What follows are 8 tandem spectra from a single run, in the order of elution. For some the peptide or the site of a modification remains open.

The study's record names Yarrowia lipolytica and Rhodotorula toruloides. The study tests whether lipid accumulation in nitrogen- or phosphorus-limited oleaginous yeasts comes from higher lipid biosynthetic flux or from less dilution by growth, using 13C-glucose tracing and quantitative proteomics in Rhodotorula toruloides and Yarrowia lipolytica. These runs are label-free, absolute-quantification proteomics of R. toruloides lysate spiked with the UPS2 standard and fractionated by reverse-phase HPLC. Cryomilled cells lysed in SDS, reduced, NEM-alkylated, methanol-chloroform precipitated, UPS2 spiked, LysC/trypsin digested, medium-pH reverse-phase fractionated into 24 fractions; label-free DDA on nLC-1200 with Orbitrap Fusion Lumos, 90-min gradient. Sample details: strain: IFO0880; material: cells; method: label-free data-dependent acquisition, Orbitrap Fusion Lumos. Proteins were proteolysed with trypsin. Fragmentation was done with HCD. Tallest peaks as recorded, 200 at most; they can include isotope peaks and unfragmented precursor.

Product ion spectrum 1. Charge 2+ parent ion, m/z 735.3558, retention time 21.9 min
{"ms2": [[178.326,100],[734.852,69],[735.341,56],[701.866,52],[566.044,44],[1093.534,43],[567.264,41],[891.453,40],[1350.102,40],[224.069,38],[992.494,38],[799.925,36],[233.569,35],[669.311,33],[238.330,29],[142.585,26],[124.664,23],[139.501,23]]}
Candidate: STSTTTTTAEGAVSR, probability 0.60; something else, probability 0.40
Neutral mass: 1468.697 Da
Peak assignments:
* 891.453 = y9+
* 992.494 = y10+
* 1093.534 = y11+

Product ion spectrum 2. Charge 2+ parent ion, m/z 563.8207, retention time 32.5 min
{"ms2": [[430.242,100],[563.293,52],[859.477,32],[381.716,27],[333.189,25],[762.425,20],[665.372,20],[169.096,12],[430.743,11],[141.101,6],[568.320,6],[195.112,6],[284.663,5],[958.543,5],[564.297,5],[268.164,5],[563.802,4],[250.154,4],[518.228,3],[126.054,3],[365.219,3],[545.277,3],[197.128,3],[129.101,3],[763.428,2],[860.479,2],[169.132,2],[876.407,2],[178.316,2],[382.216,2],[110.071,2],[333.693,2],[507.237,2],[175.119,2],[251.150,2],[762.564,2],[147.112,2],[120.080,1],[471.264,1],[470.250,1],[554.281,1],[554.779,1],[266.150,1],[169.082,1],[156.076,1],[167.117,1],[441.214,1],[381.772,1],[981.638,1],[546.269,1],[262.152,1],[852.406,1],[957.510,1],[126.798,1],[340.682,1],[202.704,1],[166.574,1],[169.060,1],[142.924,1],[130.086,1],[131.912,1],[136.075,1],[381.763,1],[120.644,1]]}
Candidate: APVPPPPPAAGR, probability 0.99
Bond coverage: 7 of 11
Neutral mass: 1125.627 Da
Residues the ladder does not order: A1-P2, P8-G11
Peak assignments:
* 141.101 = a2+
* 167.117 = int. PP-CO
* 169.096 = b2+
* 169.132 = int. PV-CO
* 175.119 = y1+
* 195.112 = int. PP
* 197.128 = int. PV
* 250.154 = b3-H2O+
* 266.150 = int. PPA
* 268.164 = b3+
* 284.663 = y6++
* 333.189 = y7++
* 333.693 = y7++ 13C
* 365.219 = b4+
* 381.716 = y8++
* 382.216 = y8++ 13C
* 430.242 = y9++
* 430.743 = y9++ 13C
* 471.264 = y5+
* 568.320 = y6+
* 665.372 = y7+
* 762.425 = y8+
* 763.428 = y8+ 13C
* 859.477 = y9+
* 860.479 = y9+ 13C
* 958.543 = y10+

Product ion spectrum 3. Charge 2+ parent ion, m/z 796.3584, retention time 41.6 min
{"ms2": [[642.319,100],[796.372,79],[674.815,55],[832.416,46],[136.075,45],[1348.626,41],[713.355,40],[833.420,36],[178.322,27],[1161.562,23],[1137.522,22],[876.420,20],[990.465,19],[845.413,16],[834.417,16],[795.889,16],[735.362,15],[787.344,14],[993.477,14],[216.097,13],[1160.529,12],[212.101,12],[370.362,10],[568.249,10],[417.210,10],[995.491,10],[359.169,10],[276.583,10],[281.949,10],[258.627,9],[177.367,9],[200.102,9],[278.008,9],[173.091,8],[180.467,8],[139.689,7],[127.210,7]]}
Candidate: NEPNFNYAPGSPER, probability 0.90
Bond coverage: 6 of 13
Neutral mass: 1590.702 Da
Residues the ladder does not order: N1-E2, P3-N4, P9-R14
Peak assignments:
* 136.075 = imm(Y)
* 212.101 = int. PN
* 216.097 = a2+
* 359.169 = int. PNF
* 642.319 = y6+
* 674.815 = y12++
* 713.355 = y7+
* 876.420 = y8+
* 990.465 = y9+
* 1137.522 = y10+
* 1348.626 = y12+

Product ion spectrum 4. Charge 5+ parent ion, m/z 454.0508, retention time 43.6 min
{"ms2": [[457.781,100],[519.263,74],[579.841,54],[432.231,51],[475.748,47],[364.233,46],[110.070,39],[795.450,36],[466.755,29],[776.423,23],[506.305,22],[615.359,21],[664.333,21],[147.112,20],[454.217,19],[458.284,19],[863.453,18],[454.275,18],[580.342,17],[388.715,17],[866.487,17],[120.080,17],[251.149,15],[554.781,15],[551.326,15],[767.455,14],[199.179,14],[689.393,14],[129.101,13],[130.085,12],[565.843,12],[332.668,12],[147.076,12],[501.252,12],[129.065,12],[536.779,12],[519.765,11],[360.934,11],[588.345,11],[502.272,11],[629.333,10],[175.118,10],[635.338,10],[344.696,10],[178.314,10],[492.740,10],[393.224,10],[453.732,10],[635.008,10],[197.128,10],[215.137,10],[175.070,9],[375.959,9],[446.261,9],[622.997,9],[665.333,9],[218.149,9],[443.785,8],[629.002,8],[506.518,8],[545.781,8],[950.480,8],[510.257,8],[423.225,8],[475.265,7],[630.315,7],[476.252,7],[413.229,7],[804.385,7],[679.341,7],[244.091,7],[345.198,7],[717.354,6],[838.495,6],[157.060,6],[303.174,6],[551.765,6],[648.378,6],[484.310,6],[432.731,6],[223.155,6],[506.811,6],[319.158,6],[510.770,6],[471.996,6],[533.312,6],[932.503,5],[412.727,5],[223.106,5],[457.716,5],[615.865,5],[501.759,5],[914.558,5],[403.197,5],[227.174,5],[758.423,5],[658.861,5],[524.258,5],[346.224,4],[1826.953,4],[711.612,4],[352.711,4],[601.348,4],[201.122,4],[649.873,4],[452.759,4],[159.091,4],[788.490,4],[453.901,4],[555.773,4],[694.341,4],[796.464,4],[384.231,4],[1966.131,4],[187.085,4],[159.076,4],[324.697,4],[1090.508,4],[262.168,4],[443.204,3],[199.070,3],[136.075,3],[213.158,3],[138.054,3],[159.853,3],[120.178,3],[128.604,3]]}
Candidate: ILHPSRPLPFASSSSTLRGDK, probability 0.99
Bond coverage: 15 of 20
Neutral mass: 2265.218 Da
Residues the ladder does not order: P4-R6, P7-L8, G19-D20
Peak assignments:
* 110.070 = imm(H)
* 120.080 = imm(F)
* 129.101 = y1-H2O+
* 130.085 = y1-NH3+
* 147.076 = int. SS-CO
* 147.112 = y1+
* 157.060 = int. SS-H2O
* 159.076 = int. AS
* 159.091 = y4+++
* 175.070 = int. SS
* 197.128 = int. TL-H2O
* 199.179 = a2+
* 215.137 = int. TL
* 223.155 = int. LH-CO
* 227.174 = b2+
* 251.149 = int. LH
* 319.158 = y3+
* 346.224 = b3-H2O+
* 352.711 = b6++
* 364.233 = b3+
* 388.715 = y7++
* 403.197 = int. PFAS
* 423.225 = y8-H2O++
* 432.231 = y8++
* 432.731 = y8++ 13C
* 454.275 = int. SRPL
* 457.781 = b8++
* 458.284 = b8++ 13C
* 475.265 = y4+
* 475.748 = y9++
* 476.252 = y9++ 13C
* 506.305 = b9++
* 506.811 = b9++ 13C
* 510.257 = y10-H2O++
* 519.263 = y10++
* 519.765 = y10++ 13C
* 545.781 = y11-H2O++
* 551.326 = int. PSRPL
* 554.781 = y11++
* 579.841 = b10++
* 580.342 = b10++ 13C
* 588.345 = y5+
* 615.359 = b11++
* 615.865 = b11++ 13C
* 635.008 = y18+++
* 635.338 = y18+++ 13C
* 648.378 = int. PSRPLP
* 649.873 = b12-H2O++
* 689.393 = y6+
* 758.423 = y7-H2O+
* 776.423 = y7+
* 863.453 = y8+
* 914.558 = b8+
* 950.480 = y9+

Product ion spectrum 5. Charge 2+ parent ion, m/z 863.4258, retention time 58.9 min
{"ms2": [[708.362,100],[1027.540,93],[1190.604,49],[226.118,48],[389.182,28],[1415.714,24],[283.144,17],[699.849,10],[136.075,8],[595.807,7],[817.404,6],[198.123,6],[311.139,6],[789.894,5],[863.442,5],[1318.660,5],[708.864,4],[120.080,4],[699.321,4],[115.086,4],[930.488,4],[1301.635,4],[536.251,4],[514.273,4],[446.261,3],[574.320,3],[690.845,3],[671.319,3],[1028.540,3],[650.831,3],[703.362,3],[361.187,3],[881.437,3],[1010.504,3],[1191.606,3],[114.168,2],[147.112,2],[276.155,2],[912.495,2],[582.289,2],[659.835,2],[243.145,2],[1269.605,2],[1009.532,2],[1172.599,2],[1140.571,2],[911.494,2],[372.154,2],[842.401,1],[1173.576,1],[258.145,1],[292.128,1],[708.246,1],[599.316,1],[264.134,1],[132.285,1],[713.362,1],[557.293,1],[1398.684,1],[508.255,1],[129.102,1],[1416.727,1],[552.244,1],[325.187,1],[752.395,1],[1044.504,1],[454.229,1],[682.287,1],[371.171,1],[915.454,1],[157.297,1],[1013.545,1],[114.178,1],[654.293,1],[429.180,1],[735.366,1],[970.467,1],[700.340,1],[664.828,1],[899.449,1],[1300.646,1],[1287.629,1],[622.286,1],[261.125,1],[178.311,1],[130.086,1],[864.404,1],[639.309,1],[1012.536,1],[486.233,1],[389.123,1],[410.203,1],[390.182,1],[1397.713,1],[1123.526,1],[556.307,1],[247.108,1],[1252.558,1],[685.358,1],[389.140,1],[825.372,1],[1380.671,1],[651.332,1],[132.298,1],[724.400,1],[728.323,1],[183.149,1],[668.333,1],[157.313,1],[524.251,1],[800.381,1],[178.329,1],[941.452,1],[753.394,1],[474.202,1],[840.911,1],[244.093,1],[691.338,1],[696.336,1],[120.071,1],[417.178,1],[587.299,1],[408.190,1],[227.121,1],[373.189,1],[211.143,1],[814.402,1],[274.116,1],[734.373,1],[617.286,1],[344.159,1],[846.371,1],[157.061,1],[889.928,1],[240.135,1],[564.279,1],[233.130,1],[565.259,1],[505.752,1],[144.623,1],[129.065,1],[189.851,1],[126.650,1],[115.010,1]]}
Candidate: FYPQYPLNEQGLEK, probability 0.99
Bond coverage: 12 of 13
Neutral mass: 1724.837 Da
Residues the ladder does not order: G11-L12
Peak assignments:
* 120.080 = imm(F)
* 129.102 = y1-H2O+
* 130.086 = y1-NH3+
* 136.075 = imm(Y)
* 147.112 = y1+
* 183.149 = int. PL-CO
* 198.123 = int. PQ-CO
* 211.143 = int. PL
* 226.118 = int. PQ
* 227.121 = int. PQ 13C
* 233.130 = int. YP-CO
* 244.093 = int. NE
* 258.145 = y2-H2O+
* 261.125 = int. YP
* 264.134 = int. QY-CO
* 276.155 = y2+
* 283.144 = a2+
* 292.128 = int. QY
* 311.139 = b2+
* 325.187 = int. PLN
* 372.154 = int. NEQ
* 389.182 = int. YPQ
* 390.182 = int. YPQ 13C
* 408.190 = b3+
* 446.261 = y4+
* 454.229 = int. PLNE
* 486.233 = int. PQYP
* 508.255 = a4+
* 514.273 = y9++
* 536.251 = b4+
* 552.244 = int. YPQY
* 556.307 = y5-H2O+
* 557.293 = y5-NH3+
* 574.320 = y5+
* 582.289 = int. PLNEQ
* 595.807 = y10++
* 599.316 = int. PQYPL
* 639.309 = int. PLNEQG
* 650.831 = y11-H2O++
* 651.332 = y11-H2O++ 13C
* 659.835 = y11++
* 682.287 = b5-NH3+
* 699.849 = y12-NH3++
* 703.362 = y6+
* 708.362 = y12++
* 708.864 = y12++ 13C
* 713.362 = int. PQYPLN
* 789.894 = y13++
* 800.381 = y7-NH3+
* 817.404 = y7+
* 930.488 = y8+
* 1009.532 = y9-H2O+
* 1027.540 = y9+
* 1028.540 = y9+ 13C
* 1172.599 = y10-H2O+
* 1173.576 = y10-NH3+
* 1190.604 = y10+
* 1191.606 = y10+ 13C
* 1300.646 = y11-H2O+
* 1301.635 = y11-NH3+
* 1318.660 = y11+
* 1397.713 = y12-H2O+
* 1398.684 = y12-NH3+
* 1415.714 = y12+
* 1416.727 = y12+ 13C

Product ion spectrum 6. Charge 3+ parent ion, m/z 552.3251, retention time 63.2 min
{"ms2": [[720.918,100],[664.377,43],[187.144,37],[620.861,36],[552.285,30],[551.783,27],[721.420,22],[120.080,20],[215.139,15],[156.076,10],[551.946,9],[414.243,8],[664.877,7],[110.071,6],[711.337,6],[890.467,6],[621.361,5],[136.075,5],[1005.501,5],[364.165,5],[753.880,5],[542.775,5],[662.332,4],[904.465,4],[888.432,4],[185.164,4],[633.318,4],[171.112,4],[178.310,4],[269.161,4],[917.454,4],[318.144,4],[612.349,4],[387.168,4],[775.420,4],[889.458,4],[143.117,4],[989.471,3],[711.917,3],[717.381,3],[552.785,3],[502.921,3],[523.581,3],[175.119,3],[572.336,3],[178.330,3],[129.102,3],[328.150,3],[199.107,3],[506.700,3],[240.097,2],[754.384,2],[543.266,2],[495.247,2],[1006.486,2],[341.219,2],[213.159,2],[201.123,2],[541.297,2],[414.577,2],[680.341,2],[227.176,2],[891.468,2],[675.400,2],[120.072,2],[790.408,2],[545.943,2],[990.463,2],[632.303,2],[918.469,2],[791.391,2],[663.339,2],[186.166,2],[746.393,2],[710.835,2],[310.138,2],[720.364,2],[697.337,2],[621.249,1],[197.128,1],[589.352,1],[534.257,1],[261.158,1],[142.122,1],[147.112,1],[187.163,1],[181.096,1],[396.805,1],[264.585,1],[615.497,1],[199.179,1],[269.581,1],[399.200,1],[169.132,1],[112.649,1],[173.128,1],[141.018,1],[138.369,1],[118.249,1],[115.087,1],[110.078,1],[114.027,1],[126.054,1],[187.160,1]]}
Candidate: TILSPPLTSRPFVAR, probability 0.90
Bond coverage: 5 of 14
Neutral mass: 1653.953 Da
Residues the ladder does not order: T1-I2, P6-A14
Peak assignments:
* 120.080 = imm(F)
* 143.117 = int. VA-CO
* 171.112 = int. VA
* 173.128 = int. LS-CO
* 175.119 = y1+
* 187.144 = a2+
* 197.128 = b2-H2O+
* 199.179 = int. IL-CO
* 201.123 = int. LS
* 215.139 = b2+
* 227.176 = int. IL
* 572.336 = y10++
* 612.349 = y11-NH3++
* 620.861 = y11++
* 621.361 = y11++ 13C
* 664.377 = y12++
* 664.877 = y12++ 13C
* 711.917 = y13-H2O++
* 720.918 = y13++
* 721.420 = y13++ 13C

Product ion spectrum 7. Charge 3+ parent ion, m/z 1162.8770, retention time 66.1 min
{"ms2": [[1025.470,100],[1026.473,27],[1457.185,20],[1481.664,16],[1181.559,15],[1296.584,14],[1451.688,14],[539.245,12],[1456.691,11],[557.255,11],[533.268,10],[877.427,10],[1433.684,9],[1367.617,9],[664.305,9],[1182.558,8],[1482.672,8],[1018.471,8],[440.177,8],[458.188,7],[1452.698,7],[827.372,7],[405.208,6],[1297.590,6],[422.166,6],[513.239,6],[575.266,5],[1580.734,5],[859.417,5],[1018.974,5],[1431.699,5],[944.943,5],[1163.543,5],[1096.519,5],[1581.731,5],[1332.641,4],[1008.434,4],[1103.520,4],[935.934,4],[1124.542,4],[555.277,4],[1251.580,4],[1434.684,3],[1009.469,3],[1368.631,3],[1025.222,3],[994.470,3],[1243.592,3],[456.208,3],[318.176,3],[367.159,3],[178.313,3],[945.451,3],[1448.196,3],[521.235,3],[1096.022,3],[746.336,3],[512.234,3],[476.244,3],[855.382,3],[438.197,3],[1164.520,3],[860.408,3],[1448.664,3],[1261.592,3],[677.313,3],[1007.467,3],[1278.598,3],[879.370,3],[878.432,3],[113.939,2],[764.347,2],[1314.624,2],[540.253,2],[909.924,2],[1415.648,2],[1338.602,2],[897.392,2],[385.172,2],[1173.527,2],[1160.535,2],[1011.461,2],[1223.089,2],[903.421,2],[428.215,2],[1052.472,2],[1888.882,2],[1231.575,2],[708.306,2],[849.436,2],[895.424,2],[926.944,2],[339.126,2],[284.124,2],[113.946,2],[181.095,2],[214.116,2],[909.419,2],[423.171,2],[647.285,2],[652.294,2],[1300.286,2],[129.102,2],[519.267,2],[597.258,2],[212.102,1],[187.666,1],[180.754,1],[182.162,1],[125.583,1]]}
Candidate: EGSTTVPGWHGAASLPEGTAVNADGVPTYMGASGNK, probability 0.99
Bond coverage: 18 of 35
Neutral mass: 3485.609 Da
Residues the ladder does not order: E1-V6, P7-H10, G11-A13, P16-A20, P27-T28, G34-K36
Peak assignments:
* 129.102 = y1-H2O+
* 214.116 = int. VN
* 284.124 = int. PEG
* 318.176 = y3+
* 385.172 = int. PEGT
* 405.208 = y4+
* 423.171 = int. YMGA
* 456.208 = int. PEGTA
* 458.188 = b5-H2O+
* 476.244 = y5+
* 513.239 = y10++
* 533.268 = y6+
* 555.277 = int. PEGTAV
* 557.255 = b6-H2O+
* 575.266 = b6+
* 647.285 = y7-NH3+
* 664.305 = y7+
* 827.372 = y8+
* 909.419 = b19-H2O++
* 909.924 = b19-H2O++ 13C
* 944.943 = b20-H2O++
* 945.451 = b20-H2O++ 13C
* 994.470 = b21-H2O++
* 1007.467 = y10-H2O+
* 1008.434 = y10-NH3+
* 1009.469 = y21-H2O++
* 1018.471 = y21++
* 1018.974 = y21++ 13C
* 1025.470 = y10+
* 1026.473 = y10+ 13C
* 1052.472 = b10+
* 1096.022 = b23++
* 1096.519 = b23++ 13C
* 1124.542 = y11+
* 1164.520 = y12-NH3+
* 1173.527 = b25-NH3++
* 1181.559 = y12+
* 1182.558 = y12+ 13C
* 1231.575 = b26++
* 1251.580 = b13+
* 1296.584 = y13+
* 1297.590 = y13+ 13C
* 1338.602 = b14+
* 1367.617 = y14+
* 1368.631 = y14+ 13C
* 1433.684 = b15-H2O+
* 1434.684 = b15-H2O+ 13C
* 1451.688 = b15+
* 1452.698 = b15+ 13C
* 1456.691 = y30++
* 1457.185 = y30++ 13C
* 1481.664 = y15+
* 1482.672 = y15+ 13C
* 1580.734 = y16+
* 1581.731 = y16+ 13C
* 1888.882 = b20-H2O+

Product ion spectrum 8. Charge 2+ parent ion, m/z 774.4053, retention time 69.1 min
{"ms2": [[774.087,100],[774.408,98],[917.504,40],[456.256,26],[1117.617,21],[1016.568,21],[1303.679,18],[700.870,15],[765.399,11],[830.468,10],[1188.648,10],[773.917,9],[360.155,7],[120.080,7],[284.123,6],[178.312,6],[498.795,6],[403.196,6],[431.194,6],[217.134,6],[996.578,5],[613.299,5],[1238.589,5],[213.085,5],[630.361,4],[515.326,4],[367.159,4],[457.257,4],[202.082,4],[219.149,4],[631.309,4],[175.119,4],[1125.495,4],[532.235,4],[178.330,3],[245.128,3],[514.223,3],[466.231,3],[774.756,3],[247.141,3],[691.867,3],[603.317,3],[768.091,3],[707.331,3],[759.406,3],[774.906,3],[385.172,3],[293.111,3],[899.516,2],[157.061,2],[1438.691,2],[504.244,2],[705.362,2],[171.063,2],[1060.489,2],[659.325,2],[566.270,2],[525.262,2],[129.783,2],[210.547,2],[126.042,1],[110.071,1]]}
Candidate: FPDATVSSLDLVQR, probability 0.99
Bond coverage: 10 of 13
Neutral mass: 1546.796 Da
Residues the ladder does not order: S8-L9, L11-Q13
Peak assignments:
* 120.080 = imm(F)
* 175.119 = y1+
* 213.085 = int. PD
* 217.134 = a2+
* 245.128 = b2+
* 284.123 = int. PDA
* 360.155 = b3+
* 385.172 = int. PDAT
* 403.196 = a4+
* 431.194 = b4+
* 504.244 = a5+
* 514.223 = b5-H2O+
* 515.326 = y4+
* 532.235 = b5+
* 613.299 = b6-H2O+
* 630.361 = y5+
* 631.309 = b6+
* 691.867 = y13-H2O++
* 700.870 = y13++
* 765.399 = prec-H2O++
* 774.408 = prec++
* 774.906 = prec++ 13C
* 830.468 = y7+
* 917.504 = y8+
* 1016.568 = y9+
* 1117.617 = y10+
* 1188.648 = y11+
* 1303.679 = y12+